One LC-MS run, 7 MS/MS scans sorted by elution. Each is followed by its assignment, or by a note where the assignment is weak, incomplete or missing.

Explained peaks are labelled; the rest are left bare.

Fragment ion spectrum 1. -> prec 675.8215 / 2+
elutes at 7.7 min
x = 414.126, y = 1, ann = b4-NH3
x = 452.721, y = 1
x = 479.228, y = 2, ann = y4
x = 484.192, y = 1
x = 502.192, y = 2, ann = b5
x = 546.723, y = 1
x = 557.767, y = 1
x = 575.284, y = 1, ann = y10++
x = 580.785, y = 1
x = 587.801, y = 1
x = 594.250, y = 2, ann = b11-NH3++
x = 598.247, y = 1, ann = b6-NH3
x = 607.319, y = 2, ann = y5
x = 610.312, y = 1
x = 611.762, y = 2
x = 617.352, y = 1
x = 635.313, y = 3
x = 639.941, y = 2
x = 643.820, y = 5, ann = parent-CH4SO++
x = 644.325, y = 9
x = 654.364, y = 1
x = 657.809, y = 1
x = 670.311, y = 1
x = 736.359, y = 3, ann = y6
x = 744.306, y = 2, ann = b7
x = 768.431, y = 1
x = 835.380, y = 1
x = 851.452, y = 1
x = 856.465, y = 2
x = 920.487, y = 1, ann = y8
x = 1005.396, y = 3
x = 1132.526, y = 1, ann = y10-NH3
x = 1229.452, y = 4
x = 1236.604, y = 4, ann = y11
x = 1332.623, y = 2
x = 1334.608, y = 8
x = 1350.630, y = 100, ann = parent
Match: NSNDALEKNM[Oxidation]AK
Confidence: strong, 90%
Calculated monoisotopic mass: 1349.6245 Da; Protein's organism: Flavobacterium johnsoniae

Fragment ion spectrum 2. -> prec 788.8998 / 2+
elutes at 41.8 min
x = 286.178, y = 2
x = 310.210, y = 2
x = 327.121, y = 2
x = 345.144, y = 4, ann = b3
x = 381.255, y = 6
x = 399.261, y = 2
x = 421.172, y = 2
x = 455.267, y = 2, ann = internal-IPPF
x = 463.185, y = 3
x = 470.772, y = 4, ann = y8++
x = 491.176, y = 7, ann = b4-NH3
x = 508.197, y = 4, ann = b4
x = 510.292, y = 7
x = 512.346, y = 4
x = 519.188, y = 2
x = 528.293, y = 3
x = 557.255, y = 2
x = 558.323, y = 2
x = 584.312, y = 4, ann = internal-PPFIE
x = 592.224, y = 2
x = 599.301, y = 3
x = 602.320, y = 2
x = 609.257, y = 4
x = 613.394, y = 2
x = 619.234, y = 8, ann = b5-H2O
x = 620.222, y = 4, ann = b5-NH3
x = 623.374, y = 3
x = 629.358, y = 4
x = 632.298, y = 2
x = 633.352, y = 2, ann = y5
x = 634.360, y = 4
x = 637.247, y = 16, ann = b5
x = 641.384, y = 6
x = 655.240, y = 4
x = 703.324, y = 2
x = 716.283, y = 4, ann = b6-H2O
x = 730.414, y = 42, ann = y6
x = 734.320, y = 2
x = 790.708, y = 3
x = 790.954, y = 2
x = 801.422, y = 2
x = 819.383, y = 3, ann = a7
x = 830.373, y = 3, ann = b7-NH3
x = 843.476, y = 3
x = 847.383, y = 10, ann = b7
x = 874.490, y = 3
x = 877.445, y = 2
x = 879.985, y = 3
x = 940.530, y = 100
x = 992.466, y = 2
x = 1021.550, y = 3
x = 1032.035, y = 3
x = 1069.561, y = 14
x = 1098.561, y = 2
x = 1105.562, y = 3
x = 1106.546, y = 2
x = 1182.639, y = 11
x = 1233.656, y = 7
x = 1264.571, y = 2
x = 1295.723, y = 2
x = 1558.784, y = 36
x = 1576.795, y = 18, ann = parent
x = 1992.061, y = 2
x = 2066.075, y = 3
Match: QSEYEPIPPFIEK
Confidence: strong, 90%
Calculated monoisotopic mass: 1575.7821 Da; Protein's organism: Flavobacterium johnsoniae

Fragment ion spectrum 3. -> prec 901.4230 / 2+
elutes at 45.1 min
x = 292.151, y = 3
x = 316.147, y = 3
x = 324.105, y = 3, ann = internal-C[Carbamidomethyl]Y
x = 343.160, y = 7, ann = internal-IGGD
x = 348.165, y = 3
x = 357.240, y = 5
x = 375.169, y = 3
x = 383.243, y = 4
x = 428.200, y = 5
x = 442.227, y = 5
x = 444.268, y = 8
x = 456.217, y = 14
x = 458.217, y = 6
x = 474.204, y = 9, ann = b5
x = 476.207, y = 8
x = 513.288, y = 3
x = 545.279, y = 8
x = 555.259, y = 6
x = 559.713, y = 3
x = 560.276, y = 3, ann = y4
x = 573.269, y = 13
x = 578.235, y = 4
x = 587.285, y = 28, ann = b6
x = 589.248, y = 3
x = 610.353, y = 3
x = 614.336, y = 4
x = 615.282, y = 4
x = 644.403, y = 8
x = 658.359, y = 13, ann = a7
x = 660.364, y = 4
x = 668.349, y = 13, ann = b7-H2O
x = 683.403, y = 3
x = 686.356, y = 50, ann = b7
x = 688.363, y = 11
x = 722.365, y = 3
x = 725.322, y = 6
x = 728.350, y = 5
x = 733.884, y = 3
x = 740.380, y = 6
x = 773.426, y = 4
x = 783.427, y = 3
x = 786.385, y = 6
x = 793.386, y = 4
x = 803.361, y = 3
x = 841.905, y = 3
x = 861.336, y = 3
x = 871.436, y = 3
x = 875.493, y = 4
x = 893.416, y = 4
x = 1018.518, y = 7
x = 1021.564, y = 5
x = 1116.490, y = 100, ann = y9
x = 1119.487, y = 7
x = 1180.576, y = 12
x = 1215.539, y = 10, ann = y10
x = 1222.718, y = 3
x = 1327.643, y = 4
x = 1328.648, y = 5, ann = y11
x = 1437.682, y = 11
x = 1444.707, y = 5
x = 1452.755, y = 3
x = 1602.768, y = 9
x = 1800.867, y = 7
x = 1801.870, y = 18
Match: MIGGDLVPPAMC[Carbamidomethyl]YYSK
Confidence: strong, 90%
Calculated monoisotopic mass: 1800.8249 Da
Further peaks fit a co-eluting peptide: EAFQFYDEESLSPLK, charge 2, m/z 901.93; its peaks: y6 644.403, y10 1180.576, y11 1327.643, y13 1602.768

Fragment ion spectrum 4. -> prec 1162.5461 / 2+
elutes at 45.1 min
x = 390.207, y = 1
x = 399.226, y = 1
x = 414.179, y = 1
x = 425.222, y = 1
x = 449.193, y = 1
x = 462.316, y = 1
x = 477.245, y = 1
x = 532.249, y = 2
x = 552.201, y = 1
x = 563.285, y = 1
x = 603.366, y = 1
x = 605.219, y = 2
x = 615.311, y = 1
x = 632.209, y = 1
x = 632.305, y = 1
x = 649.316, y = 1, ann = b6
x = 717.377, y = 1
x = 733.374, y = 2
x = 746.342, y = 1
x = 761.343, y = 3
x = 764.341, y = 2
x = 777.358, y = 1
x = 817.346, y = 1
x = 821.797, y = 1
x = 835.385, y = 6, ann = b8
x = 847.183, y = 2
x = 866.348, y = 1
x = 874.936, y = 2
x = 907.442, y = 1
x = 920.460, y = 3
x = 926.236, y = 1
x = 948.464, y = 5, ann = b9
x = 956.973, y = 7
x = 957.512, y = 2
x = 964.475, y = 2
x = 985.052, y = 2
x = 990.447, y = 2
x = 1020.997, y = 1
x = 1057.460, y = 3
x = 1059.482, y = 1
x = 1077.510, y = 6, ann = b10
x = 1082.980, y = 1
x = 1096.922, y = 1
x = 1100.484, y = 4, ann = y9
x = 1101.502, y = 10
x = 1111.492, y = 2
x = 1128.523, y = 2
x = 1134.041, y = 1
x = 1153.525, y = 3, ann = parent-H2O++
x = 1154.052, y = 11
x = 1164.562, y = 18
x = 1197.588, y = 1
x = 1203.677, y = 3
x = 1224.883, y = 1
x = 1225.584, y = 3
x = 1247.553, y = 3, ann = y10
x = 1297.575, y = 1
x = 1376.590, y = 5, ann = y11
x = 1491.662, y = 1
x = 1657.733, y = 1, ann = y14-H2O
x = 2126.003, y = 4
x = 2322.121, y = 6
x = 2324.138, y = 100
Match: IVYDASEGIEFPSETFDNYK
Confidence: strong, 90%
Calculated monoisotopic mass: 2323.0532 Da

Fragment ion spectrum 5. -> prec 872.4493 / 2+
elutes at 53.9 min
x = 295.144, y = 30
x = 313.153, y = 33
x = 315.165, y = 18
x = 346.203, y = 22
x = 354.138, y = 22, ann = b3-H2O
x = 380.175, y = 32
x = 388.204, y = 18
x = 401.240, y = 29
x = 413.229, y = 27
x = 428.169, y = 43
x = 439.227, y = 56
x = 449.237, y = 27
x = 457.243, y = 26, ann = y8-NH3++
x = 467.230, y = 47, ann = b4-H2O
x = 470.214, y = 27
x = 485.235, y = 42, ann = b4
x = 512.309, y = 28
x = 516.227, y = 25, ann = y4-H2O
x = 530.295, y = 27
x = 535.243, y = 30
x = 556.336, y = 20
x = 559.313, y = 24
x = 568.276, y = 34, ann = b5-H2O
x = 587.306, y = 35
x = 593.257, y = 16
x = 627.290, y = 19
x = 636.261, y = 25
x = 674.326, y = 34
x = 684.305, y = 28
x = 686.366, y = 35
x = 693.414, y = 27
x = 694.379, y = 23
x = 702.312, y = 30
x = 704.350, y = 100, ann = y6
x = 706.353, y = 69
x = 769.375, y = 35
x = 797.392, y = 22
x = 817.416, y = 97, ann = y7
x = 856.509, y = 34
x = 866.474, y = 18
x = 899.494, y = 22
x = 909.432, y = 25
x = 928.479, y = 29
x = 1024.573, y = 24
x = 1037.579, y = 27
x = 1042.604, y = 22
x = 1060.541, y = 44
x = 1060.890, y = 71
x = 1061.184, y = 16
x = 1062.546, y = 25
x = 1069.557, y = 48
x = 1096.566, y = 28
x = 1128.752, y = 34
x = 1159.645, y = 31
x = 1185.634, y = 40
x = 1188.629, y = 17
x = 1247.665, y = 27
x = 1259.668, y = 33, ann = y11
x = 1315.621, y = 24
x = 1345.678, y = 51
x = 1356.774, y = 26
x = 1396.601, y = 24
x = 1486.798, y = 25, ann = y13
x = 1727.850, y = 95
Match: EQNITDLIIGLEEEK
Confidence: strong, 90%
Calculated monoisotopic mass: 1742.8938 Da; Protein's organism: Flavobacterium johnsoniae

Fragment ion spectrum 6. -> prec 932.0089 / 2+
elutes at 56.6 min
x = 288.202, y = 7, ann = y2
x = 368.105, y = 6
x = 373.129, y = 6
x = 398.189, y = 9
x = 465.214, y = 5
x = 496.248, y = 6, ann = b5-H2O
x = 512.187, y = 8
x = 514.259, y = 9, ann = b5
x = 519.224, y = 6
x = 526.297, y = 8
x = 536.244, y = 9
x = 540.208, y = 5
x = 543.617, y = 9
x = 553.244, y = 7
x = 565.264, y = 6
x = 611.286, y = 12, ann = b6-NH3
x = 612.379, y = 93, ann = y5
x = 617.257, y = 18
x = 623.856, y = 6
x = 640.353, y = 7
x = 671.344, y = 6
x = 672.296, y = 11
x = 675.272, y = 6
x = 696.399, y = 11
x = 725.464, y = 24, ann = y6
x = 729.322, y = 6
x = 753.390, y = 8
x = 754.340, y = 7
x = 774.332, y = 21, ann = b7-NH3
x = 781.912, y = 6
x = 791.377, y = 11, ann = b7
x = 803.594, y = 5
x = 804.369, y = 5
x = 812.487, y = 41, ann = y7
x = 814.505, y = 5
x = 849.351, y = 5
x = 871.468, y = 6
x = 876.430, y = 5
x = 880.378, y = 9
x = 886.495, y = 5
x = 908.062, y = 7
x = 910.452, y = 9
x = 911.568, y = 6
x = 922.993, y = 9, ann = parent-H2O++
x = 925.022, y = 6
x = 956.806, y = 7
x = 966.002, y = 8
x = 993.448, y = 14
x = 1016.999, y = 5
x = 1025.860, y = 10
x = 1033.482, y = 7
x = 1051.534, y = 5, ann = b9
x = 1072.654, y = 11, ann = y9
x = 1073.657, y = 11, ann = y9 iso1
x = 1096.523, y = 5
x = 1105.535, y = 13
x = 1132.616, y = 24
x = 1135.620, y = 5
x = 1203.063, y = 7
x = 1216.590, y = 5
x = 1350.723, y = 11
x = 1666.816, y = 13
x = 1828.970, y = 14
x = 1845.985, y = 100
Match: QLSNANYFLSIPNILR
Confidence: strong, 90%
Calculated monoisotopic mass: 1862.0050 Da; Protein's organism: Flavobacterium johnsoniae

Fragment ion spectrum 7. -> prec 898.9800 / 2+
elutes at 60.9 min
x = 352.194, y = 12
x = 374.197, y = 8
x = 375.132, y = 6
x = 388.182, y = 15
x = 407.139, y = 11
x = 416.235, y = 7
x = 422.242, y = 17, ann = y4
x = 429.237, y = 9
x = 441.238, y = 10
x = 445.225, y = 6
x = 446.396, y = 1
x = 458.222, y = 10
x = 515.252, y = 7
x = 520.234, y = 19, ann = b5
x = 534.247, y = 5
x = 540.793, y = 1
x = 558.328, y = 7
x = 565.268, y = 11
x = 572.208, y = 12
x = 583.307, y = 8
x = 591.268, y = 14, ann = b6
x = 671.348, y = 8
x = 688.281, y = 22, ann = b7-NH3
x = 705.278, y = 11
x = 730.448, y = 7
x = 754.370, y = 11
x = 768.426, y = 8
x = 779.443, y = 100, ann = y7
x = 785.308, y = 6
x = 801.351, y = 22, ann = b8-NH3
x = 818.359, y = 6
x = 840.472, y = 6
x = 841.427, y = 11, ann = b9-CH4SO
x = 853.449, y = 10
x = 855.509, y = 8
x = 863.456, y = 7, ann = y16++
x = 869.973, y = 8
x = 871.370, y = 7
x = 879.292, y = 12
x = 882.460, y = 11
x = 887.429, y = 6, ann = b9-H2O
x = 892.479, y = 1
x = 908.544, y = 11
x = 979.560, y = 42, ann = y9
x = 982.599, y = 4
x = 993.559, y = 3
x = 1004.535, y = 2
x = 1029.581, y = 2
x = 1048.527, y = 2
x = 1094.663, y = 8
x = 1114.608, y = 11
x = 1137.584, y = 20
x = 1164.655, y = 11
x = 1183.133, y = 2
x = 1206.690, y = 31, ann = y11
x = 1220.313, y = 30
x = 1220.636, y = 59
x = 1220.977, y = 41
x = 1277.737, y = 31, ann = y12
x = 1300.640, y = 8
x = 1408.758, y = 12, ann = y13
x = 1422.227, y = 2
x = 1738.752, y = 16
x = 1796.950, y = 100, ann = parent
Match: AM[Oxidation]LGMANLSLPIFAGFK
Confidence: moderate, 75%
Alternative assignments: AMLGM[Oxidation]ANLSLPIFAGFK (very weak, 15%)
Protein's organism: Flavobacterium johnsoniae

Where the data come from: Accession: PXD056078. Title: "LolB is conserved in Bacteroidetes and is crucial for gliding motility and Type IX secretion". Sample organism: Flavobacterium johnsoniae. Outer membrane fractions of Flavobacterium johnsoniae wild type and lolA1 or lolB1 deletion strains grown in rich CYE medium were compared by label-free proteomics. The aim was to see which outer membrane proteins and lipoproteins, especially gliding and Type IX secretion components, depend on LolA1 and LolB1. Digestion was done with trypsin. The spectra were recorded on timsTOF Pro.